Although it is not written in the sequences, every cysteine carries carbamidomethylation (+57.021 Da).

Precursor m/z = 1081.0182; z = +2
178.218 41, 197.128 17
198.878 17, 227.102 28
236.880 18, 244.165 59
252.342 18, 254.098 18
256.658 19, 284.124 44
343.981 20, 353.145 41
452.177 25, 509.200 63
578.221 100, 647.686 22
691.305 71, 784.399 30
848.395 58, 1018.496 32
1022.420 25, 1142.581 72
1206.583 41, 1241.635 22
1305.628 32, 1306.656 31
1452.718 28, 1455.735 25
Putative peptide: [-17.0265]-QNPEGSLFVTSGLGGM[+15.9949]SGAQPK
Estimated confidence: 0.90
Precursor mass error: +2.8 ppm | Backbone bonds with an ion: 7 of 21 | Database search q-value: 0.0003 | Protein's organism: Flavobacterium johnsoniae | Stretches of unproven order: Q1-E4, S6-L7, F8-V9, T10-S11, G12-L13, G14-Q20, P21-K22
Peak labels: b6-H2O (578.221), y13-CH4SO (1142.581), b7-H2O (691.305), b5 (509.200), y2 (244.165), y9 (848.395), PEG internal (284.124), y13 (1206.583), y11 (1018.496), y9-CH4SO (784.399), y15 (1452.718), PE internal (227.102), b4 (452.177)

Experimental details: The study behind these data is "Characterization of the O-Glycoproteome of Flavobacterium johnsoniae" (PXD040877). Species sampled: Flavobacterium johnsoniae UW101. Sample conditions: strain: UW101; extract: SDS-PAGE gel bands, trypsin digest. Enzymatic digestion was performed using trypsin. MS/MS acquired on Orbitrap Fusion Lumos.